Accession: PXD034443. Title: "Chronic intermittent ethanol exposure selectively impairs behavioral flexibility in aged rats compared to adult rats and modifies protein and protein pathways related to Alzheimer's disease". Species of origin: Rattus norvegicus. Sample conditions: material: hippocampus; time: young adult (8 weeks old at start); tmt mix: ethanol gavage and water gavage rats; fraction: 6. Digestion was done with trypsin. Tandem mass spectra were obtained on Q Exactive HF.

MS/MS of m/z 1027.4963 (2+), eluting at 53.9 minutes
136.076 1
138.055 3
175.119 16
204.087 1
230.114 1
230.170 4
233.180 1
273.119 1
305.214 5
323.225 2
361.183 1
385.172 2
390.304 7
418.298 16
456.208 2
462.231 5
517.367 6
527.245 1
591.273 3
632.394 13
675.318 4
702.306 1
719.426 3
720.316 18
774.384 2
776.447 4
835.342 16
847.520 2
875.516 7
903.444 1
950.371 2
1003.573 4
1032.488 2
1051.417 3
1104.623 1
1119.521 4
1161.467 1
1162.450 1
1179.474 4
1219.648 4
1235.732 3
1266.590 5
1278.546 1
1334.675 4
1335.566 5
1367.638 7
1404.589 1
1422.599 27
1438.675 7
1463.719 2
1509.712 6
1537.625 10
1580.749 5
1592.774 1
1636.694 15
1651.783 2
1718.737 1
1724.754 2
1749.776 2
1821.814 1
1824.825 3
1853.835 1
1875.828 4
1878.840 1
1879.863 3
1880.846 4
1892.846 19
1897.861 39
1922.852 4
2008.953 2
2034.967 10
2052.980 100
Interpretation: [+304.2071]-IVDSGVQTDDEETADR, 99%
PTMs: a TMTpro tag on the N-terminus
Error: +0.4 ppm
Intensity explained: 45%
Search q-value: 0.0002
Protein: Protein piccolo (Pclo, Q9JKS6)
Location: 3385-3400
Organism: Rattus norvegicus
Precursor neutral mass: 2052.978 Da
Peak assignments:
y1: 175.119
internal QT: 230.114
y2-NH3: 273.119
whole tag: 305.214
y3: 361.183
a1: 390.304
b1: 418.298
y4: 462.231
b2: 517.367
y5: 591.273
b3: 632.394
y6-H2O: 702.306
b4: 719.426
y6: 720.316
b5: 776.447
y7: 835.342
a6: 847.520
b6: 875.516
y8: 950.371
b7: 1003.573
y9: 1051.417
b8: 1104.623
y10-H2O: 1161.467
y10-NH3: 1162.450
y10: 1179.474
b9: 1219.648
y11: 1278.546
b10: 1334.675
y12: 1335.566
y13-H2O: 1404.589
y13: 1422.599
b11: 1463.719
y14: 1537.625
b12: 1592.774
y15: 1636.694
b15: 1879.863